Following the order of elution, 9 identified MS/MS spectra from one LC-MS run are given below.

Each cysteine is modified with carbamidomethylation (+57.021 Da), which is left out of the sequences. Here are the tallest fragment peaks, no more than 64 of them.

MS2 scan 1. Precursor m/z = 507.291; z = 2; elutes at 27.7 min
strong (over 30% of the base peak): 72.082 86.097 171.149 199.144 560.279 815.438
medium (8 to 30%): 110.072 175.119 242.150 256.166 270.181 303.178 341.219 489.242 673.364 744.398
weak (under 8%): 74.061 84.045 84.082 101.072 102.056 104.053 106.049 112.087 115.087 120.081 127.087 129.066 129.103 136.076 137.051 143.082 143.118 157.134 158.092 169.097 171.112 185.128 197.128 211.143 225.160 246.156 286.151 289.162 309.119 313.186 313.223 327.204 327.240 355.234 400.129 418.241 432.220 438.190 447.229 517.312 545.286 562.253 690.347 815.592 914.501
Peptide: VVAALAGEGAR (0.99)
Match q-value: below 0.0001
Peak identities: [(175.119, "y1 +R"), (246.156, "y2 +A"), (303.178, "y3 +G"), (432.220, "y4 +E"), (489.242, "y5 +G"), (560.279, "y6 +A"), (673.364, "y7 +L"), (744.398, "y8 +A"), (815.438, "y9 +A"), (914.501, "y10 +V"), (199.144, "b2 +VV"), (270.181, "b3 +A"), (341.219, "b4 +A"), (158.092, "y1-17"), (286.151, "y3-17"), (171.149, "a2"), (313.223, "a4"), (101.072, "int. AG-28"), (115.087, "int. AA-28"), (129.066, "int. AG"), (143.082, "int. AA"), (143.118, "int. VA-28"), (157.134, "int. AL-28"), (171.112, "int. VA"), (185.128, "int. AL"), (242.150, "int. VAA"), (256.166, "int. AAL"), (313.186, "int. ALAG"), (327.204, "int. AALA"), (355.234, "int. VAAL"), (72.082, "imm. V"), (84.045, "imm. E-18"), (86.097, "imm. L/I"), (102.056, "imm. E"), (112.087, "imm. R-17")]

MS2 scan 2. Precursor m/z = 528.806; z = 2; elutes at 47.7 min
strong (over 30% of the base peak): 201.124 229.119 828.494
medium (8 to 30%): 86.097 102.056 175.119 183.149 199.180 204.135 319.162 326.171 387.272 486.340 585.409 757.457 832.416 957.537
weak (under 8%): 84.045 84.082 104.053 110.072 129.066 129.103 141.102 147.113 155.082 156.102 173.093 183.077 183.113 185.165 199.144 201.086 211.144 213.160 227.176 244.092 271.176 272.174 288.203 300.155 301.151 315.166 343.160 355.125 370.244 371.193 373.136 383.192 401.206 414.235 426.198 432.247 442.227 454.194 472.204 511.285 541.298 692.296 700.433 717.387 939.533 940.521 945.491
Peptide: VEAGDVVVIR (0.99)
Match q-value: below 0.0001
Peak identities: [(175.119, "y1 +R"), (288.203, "y2 +I"), (387.272, "y3 +V"), (486.340, "y4 +V"), (585.409, "y5 +V"), (700.433, "y6 +D"), (757.457, "y7 +G"), (828.494, "y8 +A"), (957.537, "y9 +E"), (229.119, "b2 +VE"), (300.155, "b3 +A"), (472.204, "b5 +GD"), (271.176, "y2-17"), (370.244, "y3-17"), (939.533, "y9-18"), (454.194, "b5-18"), (201.124, "a2"), (129.066, "int. AG"), (173.093, "int. EA-28"), (183.077, "int. EA-18"), (185.165, "int. VI-28"), (199.144, "int. VV"), (201.086, "int. EA"), (213.160, "int. VI"), (244.092, "int. AGD"), (343.160, "int. AGDV"), (371.193, "int. GDVV"), (373.136, "int. EAGD"), (84.045, "imm. E-18"), (86.097, "imm. L/I"), (102.056, "imm. E")]

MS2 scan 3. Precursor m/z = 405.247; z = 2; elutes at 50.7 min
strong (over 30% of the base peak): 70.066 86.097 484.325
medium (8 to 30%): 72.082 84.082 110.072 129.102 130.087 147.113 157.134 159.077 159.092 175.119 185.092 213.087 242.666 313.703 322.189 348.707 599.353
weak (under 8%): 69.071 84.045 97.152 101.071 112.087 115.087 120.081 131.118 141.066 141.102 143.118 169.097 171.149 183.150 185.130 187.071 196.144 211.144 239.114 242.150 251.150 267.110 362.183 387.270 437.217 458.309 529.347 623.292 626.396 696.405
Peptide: LPDPLVR (0.95)
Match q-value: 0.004
Peak identities: [(175.119, "y1 +R"), (387.270, "y3 +LV"), (484.325, "y4 +P"), (242.666, "y4(2+)"), (599.353, "y5 +D"), (696.405, "y6 +P"), (348.707, "y6(2+)"), (211.144, "b2 +LP"), (183.150, "a2"), (185.092, "int. PD-28"), (213.087, "int. PD"), (70.066, "imm. P"), (72.082, "imm. V"), (86.097, "imm. L/I"), (112.087, "imm. R-17")]

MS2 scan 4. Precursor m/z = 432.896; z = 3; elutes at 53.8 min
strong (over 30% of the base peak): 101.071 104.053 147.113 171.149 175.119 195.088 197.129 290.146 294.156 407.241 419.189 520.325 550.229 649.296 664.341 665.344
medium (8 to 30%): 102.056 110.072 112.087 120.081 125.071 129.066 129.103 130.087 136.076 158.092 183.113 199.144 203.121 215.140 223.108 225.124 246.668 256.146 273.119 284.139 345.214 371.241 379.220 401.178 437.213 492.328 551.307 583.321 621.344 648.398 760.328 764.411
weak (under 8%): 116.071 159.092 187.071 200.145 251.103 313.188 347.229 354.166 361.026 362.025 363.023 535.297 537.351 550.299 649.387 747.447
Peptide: GHVLLQVMEDR (0.99)
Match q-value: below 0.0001
Peak identities: [(175.119, "y1 +R"), (290.146, "y2 +D"), (419.189, "y3 +E"), (550.229, "y4 +M"), (649.296, "y5 +V"), (195.088, "b2 +GH"), (294.156, "b3 +V"), (407.241, "b4 +L"), (520.325, "b5 +L"), (747.447, "b7 +QV"), (158.092, "y1-17"), (273.119, "y2-17"), (401.178, "y3-18"), (760.328, "y6-17"), (437.213, "y7-17(2+)"), (492.328, "a5"), (101.071, "imm. Q"), (102.056, "imm. E"), (104.053, "imm. M"), (110.072, "imm. H"), (112.087, "imm. R-17")]

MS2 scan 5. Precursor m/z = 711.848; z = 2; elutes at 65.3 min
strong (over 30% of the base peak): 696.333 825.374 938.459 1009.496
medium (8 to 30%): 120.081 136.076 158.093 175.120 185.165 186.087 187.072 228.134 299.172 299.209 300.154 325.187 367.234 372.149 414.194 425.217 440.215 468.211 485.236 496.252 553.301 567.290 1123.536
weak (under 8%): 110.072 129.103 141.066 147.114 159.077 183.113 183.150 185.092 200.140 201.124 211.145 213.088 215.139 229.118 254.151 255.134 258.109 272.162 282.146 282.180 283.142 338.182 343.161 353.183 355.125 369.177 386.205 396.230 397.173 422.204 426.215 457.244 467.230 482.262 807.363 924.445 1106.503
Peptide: ADLNAIEEAASYR (0.99)
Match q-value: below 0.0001
Peak identities: [(175.120, "y1 +R"), (338.182, "y2 +Y"), (425.217, "y3 +S"), (496.252, "y4 +A"), (567.290, "y5 +A"), (696.333, "y6 +E"), (825.374, "y7 +E"), (938.459, "y8 +I"), (1009.496, "y9 +A"), (1123.536, "y10 +N"), (187.072, "b2 +AD"), (300.154, "b3 +L"), (414.194, "b4 +N"), (485.236, "b5 +A"), (158.093, "y1-17"), (807.363, "y7-18"), (1106.503, "y10-17"), (282.146, "b3-18"), (397.173, "b4-17"), (467.230, "b5-18"), (468.211, "b5-17"), (159.077, "a2"), (272.162, "a3"), (386.205, "a4"), (457.244, "a5"), (186.087, "int. NA"), (200.140, "int. LN-28"), (201.124, "int. DL-28"), (228.134, "int. LN"), (229.118, "int. DL"), (299.172, "int. LNA"), (343.161, "int. DLN"), (136.076, "imm. Y")]

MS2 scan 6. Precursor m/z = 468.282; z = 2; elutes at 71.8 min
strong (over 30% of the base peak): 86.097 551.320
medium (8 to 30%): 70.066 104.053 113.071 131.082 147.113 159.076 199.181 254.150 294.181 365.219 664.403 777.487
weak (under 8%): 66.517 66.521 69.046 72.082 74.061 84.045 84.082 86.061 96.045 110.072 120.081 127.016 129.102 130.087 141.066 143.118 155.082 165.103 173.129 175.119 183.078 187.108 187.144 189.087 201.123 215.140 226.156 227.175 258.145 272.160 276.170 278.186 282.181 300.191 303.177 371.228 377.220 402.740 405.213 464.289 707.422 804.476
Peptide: GTLISVAFK (0.99)
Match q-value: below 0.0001
Peak identities: [(147.113, "y1 +K"), (294.181, "y2 +F"), (365.219, "y3 +A"), (464.289, "y4 +V"), (551.320, "y5 +S"), (664.403, "y6 +I"), (777.487, "y7 +L"), (159.076, "b2 +GT"), (272.160, "b3 +L"), (129.102, "y1-18"), (130.087, "y1-17"), (276.170, "y2-18"), (141.066, "b2-18"), (254.150, "b3-18"), (131.082, "a2"), (173.129, "int. IS-28"), (187.108, "int. SV"), (187.144, "int. TL-28"), (199.181, "int. LI-28"), (201.123, "int. IS"), (215.140, "int. TL"), (227.175, "int. LI"), (258.145, "int. SVA"), (282.181, "int. ISV-18"), (300.191, "int. ISV"), (371.228, "int. ISVA"), (405.213, "int. SVAF"), (72.082, "imm. V"), (74.061, "imm. T"), (84.082, "imm. K-17"), (86.097, "imm. L/I"), (120.081, "imm. F")]

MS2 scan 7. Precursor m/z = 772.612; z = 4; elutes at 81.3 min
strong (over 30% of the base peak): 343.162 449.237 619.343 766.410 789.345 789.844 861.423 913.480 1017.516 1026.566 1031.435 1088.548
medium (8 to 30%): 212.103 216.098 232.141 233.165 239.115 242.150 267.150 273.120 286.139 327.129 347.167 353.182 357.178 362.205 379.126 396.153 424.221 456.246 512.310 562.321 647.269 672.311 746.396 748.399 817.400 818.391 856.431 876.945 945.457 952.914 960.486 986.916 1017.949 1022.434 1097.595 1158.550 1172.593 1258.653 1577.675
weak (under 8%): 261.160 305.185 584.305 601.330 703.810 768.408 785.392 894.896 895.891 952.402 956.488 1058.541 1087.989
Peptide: GVMPMHCSANHALGNPNDSAIFFGLSGTGK (0.90)
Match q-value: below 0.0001
Peak identities: [(305.185, "y3 +TGK"), (362.205, "y4 +G"), (449.237, "y5 +S"), (562.321, "y6 +L"), (619.343, "y7 +G"), (766.410, "y8 +F"), (913.480, "y9 +F"), (1026.566, "y10 +I"), (1097.595, "y11 +A"), (647.269, "b12(2+)"), (703.810, "b13(2+) +L"), (1577.675, "b15 +GN"), (789.345, "b15(2+)"), (894.896, "b17(2+) +PN"), (952.402, "b18(2+) +D"), (1031.435, "b20(2+) +SA"), (1087.989, "b21(2+) +I"), (601.330, "y7-18"), (748.399, "y8-18"), (584.305, "y12-17(2+)"), (986.916, "b19-18(2+)"), (1022.434, "b20-18(2+)"), (212.103, "int. NP"), (216.098, "int. GTG"), (233.165, "int. IF-28"), (242.150, "int. ALG"), (261.160, "int. IF"), (273.120, "int. SAN"), (327.129, "int. PND"), (789.844, "b15(2+) isotope")]

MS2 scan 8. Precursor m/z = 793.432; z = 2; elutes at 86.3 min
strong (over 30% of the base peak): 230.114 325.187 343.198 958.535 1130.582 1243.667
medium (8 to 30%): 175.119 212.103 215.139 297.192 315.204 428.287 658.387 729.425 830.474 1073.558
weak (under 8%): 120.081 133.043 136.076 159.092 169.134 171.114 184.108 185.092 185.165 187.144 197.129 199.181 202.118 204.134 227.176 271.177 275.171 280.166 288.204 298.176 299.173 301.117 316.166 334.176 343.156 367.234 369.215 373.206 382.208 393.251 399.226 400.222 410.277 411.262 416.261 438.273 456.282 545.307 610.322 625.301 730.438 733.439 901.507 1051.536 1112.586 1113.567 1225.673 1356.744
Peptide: GATLIGDGATALEQIR (0.99)
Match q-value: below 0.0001
Peak identities: [(175.119, "y1 +R"), (288.204, "y2 +I"), (416.261, "y3 +Q"), (545.307, "y4 +E"), (658.387, "y5 +L"), (729.425, "y6 +A"), (830.474, "y7 +T"), (901.507, "y8 +A"), (958.535, "y9 +G"), (1073.558, "y10 +D"), (1130.582, "y11 +G"), (1243.667, "y12 +I"), (1356.744, "y13 +L"), (230.114, "b3 +GAT"), (343.198, "b4 +L"), (456.282, "b5 +I"), (271.177, "y2-17"), (1113.567, "y11-17"), (212.103, "b3-18"), (325.187, "b4-18"), (438.273, "b5-18"), (610.322, "b7-18"), (202.118, "a3"), (315.204, "a4"), (428.287, "a5"), (171.114, "int. IG"), (187.144, "int. TL-28"), (197.129, "int. TL-18"), (199.181, "int. LI-28"), (215.139, "int. TL"), (227.176, "int. LI"), (301.117, "int. GDGA"), (399.226, "int. LIGD")]

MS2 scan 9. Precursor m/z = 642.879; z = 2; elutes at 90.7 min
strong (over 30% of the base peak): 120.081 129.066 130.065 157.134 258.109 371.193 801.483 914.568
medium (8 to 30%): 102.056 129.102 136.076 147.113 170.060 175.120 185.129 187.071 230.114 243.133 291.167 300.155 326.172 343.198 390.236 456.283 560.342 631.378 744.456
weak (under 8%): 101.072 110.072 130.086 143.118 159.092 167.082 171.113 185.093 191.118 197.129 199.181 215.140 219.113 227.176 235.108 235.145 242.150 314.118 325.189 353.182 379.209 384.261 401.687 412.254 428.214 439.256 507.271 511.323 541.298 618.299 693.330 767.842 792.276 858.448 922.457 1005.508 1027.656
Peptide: AGEILGIAGLVGSK (0.99)
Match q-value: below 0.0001
Peak identities: [(147.113, "y1 +K"), (291.167, "y3 +GS"), (390.236, "y4 +V"), (560.342, "y6 +GL"), (631.378, "y7 +A"), (744.456, "y8 +I"), (801.483, "y9 +G"), (914.568, "y10 +L"), (1027.656, "y11 +I"), (129.066, "b2 +AG"), (258.109, "b3 +E"), (371.193, "b4 +I"), (541.298, "b6 +LG"), (129.102, "y1-18"), (130.086, "y1-17"), (353.182, "b4-18"), (101.072, "a2"), (230.114, "a3"), (343.198, "a4"), (143.118, "int. LG-28"), (157.134, "int. IA-28"), (171.113, "int. LG"), (185.129, "int. IA"), (187.071, "int. GE"), (199.181, "int. IL-28"), (215.140, "int. EI-28"), (227.176, "int. IL"), (242.150, "int. GIA"), (243.133, "int. EI"), (300.155, "int. GEI"), (102.056, "imm. E")]

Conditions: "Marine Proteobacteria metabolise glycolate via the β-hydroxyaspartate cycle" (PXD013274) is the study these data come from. Sample: Paracoccus denitrificans PD1222. Sample details: strain: PD1222; material: cells; time: mid-exponential phase; extract: SDS lysate, tryptic peptides (SP3). Enzyme used for proteolysis: trypsin. The measurements were made on Q Exactive.